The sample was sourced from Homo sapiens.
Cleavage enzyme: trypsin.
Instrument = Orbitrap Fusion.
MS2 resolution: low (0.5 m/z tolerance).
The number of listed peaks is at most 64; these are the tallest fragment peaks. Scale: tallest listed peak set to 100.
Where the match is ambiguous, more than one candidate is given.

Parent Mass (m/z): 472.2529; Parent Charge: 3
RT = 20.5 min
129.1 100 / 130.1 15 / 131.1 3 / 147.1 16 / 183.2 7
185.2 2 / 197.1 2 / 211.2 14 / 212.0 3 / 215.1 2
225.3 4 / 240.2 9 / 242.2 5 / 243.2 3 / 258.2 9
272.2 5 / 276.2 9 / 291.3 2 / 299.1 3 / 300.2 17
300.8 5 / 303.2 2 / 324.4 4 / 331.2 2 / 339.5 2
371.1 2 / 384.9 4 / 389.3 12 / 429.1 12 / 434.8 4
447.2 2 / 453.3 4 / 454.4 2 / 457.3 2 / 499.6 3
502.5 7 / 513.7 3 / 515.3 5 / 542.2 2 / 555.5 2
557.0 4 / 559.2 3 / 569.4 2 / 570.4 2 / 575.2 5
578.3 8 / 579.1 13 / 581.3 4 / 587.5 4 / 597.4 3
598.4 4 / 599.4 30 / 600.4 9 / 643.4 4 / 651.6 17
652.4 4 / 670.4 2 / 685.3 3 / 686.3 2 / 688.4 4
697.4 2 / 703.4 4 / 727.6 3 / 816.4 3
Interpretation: EKLNMVTLHSDK (tentative, 45%); else another sequence or form (tentative, 55%)
Observed mass: 1413.737 Da
What each peak is: 129.1 is y1-H2O, 147.1 is y1, 240.2 is b2-H2O, 258.2 is b2, 598.4 is b5-H2O, 599.4 is y5, 600.4 is y5 M+1, 816.4 is b7